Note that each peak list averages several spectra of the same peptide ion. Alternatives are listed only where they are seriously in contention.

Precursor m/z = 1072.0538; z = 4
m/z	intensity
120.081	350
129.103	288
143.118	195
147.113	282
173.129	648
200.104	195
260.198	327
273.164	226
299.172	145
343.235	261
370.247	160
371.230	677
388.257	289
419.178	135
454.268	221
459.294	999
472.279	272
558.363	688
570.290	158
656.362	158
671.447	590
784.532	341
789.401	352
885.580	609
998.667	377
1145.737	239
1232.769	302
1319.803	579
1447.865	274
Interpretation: SIAVTTTDPTNTGVSTTSSSSLTGSNAADLQSSFLTLLVAQLK, probability 90%
Modifications: none
Formula: C182H306N48O70
Matched intensity: 96%
Bonds covered: 16 of 42
Protein match: Basal-body rod modification protein FlgD (flgD, P75936)
Annotation: 120.081 = F immonium, 129.103 = y1-H2O, 147.113 = y1, 173.129 = a2, 200.104 = AQ internal, 260.198 = y2, 299.172 = VAQ internal, 343.235 = a4, 370.247 = y3-H2O, 371.230 = b4, 388.257 = y3, 419.178 = TTTD internal, 454.268 = b5-H2O, 459.294 = y4, 472.279 = b5, 558.363 = y5, 570.290 = PTNTGV internal, 656.362 = b7-H2O, 671.447 = y6, 784.532 = y7, 789.401 = b8, 885.580 = y8, 998.667 = y9, 1145.737 = y10, 1232.769 = y11, 1319.803 = y12, 1447.865 = y13

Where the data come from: Source organism: Escherichia coli. Fragmentation = HCD.